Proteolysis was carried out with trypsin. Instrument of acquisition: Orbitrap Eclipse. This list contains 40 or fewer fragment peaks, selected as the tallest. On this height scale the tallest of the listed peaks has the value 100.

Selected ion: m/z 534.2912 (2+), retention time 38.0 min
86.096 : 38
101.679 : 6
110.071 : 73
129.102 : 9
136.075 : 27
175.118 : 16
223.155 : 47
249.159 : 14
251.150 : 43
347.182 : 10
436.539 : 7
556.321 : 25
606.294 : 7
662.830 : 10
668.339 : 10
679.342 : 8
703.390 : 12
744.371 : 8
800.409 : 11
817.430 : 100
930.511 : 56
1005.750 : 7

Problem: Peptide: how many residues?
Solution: It contains 9 residues.

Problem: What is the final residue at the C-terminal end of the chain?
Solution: Arginine, i.e. R.

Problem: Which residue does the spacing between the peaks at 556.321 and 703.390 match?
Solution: Spacing 147.069 -> phenylalanine (F), residue mass 147.068.

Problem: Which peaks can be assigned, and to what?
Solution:
| m/z | ion |
|---|---|
| 175.118 | y1 |
| 556.321 | y5 |
| 703.390 | y6 |
| 817.430 | y7 |
| 930.511 | y8 |
| 251.150 | b2 |
| 800.409 | y7-17 |
| 347.182 | b3-18 |
| 223.155 | a2 |
| 86.096 | imm L/I |
| 110.071 | imm H |

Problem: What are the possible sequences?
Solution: HLNFPNGIR
Confidence in the match: high, 99%

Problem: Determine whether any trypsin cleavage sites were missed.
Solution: There are none.

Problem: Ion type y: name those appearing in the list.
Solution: y1, y5, y6, y7 and y8.

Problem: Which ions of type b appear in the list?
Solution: b2.

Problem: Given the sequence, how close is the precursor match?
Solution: The calculated m/z equals 534.2909; accordingly, the error equals +0.6 ppm.